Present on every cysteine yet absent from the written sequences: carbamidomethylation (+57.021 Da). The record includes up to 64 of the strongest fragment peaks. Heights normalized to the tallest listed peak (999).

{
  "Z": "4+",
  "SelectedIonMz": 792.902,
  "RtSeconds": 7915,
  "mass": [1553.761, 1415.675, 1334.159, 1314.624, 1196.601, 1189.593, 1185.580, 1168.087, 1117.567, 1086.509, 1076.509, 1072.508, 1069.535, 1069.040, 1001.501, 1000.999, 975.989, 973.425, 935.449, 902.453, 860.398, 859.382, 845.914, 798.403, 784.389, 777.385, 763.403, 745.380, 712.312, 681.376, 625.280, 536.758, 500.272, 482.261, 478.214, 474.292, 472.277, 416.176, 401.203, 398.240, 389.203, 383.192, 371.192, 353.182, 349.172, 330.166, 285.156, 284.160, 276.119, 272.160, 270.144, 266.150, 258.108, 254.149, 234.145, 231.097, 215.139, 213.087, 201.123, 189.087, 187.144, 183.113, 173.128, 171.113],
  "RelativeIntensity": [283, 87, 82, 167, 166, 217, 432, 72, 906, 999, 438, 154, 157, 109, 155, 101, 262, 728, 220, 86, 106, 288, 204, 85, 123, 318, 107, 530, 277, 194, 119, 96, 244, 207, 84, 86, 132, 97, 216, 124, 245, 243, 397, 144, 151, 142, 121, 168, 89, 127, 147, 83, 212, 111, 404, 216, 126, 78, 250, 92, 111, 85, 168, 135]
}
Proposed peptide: ISSTLSSTGTPSVFLHPAEALHGDMGLLDSK
Confidence: confident
Modified residues: none
Chemical formula: C138H222N36O47S
Monoisotopic mass: 3167.5809 Da
Matched intensity: 52%
Bonds covered: 16 of 30
Source protein: Uncharacterized phosphosugar isomerase aq_1546 (aq_1546, O67500)
Measured neutral mass: 3167.579 Da
Residues whose order the peaks leave open: I1-S2, S3-T4, S6-T8, T10-P11, S12-V13, P17-A20, G23-D24, M25-L28, S30-K31
Ions assigned:
a2	173.128
b2-H2O	183.113
internal-TL-CO	187.144
internal-ST	189.087
b2	201.123
internal-TL	215.139
y2	234.145
internal-SST-H2O	258.108
internal-PSV-H2O	266.150
b3-H2O	270.144
internal-SST	276.119
internal-PSV	284.160
y3	349.172
b4-H2O	371.192
b4	389.203
internal-PAEAL	482.261
y10^2+	536.758
internal-PSVFLH	681.376
b22^3+	745.380
y7	763.403
y16^2+	845.914
y17^2+	902.453
y9	935.449
y18^2+	975.989
y20^2+	1069.040
y20^2+ iso1	1069.535
y10	1072.508
b22^2+	1117.567
y22^2+	1168.087
y11	1185.580
y23^2+	1196.601
y26^2+	1334.159
y15	1553.761
Further peaks fit a co-eluting peptide: GLTEVINFSFEDSK (2+, m/z 793.39): b2 171.113, b3 272.160, b4 401.203, y4 478.214, b5 500.272, y5 625.280, y6 712.312, y7 859.382, y8 973.425, y9 1086.509, y11 1314.624, y12 1415.675

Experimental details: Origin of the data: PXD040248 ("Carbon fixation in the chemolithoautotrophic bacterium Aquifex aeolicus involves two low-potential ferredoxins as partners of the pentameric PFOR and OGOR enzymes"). Taxon: Aquifex aeolicus. Enzymatic digestion was performed using trypsin. Tandem mass spectra were obtained on Q Exactive by means of HCD fragmentation.